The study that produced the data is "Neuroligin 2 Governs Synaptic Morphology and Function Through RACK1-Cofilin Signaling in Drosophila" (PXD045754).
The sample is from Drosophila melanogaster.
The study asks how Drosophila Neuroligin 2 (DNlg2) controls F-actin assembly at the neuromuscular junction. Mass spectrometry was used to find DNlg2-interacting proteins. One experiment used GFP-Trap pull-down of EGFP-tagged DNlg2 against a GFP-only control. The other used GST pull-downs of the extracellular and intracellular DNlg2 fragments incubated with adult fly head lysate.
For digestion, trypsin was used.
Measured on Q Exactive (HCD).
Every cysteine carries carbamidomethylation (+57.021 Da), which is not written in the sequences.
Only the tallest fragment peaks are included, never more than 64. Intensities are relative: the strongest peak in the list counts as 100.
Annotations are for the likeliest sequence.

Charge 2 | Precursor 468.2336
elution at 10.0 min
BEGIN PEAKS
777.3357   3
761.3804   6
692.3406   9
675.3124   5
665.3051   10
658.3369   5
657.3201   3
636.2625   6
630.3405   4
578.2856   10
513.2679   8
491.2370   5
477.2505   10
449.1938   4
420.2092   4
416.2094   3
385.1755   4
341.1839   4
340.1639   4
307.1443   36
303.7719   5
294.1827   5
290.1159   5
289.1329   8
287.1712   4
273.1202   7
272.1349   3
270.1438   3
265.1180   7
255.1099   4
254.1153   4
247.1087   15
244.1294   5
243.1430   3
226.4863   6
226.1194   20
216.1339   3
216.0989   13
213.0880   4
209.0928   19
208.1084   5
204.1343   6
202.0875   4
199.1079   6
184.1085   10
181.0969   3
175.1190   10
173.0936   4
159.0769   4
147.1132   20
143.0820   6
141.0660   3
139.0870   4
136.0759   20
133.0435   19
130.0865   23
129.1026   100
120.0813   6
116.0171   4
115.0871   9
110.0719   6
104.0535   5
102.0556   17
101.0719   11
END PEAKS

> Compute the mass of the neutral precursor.
With 1.00728 as the proton mass, (m/z − 1.00728) × 2 = 934.453 Da.

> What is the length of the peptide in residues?
8 amino acid residues.

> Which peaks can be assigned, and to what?
y1-H2O = 129.1026; y2 = 307.1443; y1-NH3 = 130.0865; b2-H2O = 226.1194; y1 = 147.1132; Imm-C(cam) = 133.0435; y4 = 477.2505; y6 = 692.3406; y2-H2O = 289.1329; int NTG = 273.1202; b2 = 244.1294; y2-NH3 = 290.1159; y6-NH3 = 675.3124; int NTG-H2O = 255.1099; b3-H2O = 340.1639; a2 = 216.1339

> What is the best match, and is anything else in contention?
{"DKNTGLCK": "99%"}

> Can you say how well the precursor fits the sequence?
Error in ppm: -1.7 (calculated m/z 468.2344).

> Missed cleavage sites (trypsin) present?
Count: 1. Location: after K2.

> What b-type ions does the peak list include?
b2.

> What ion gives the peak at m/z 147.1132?
The identity of the m/z 147.1132 peak is y1: the last residue (K), charge 1+.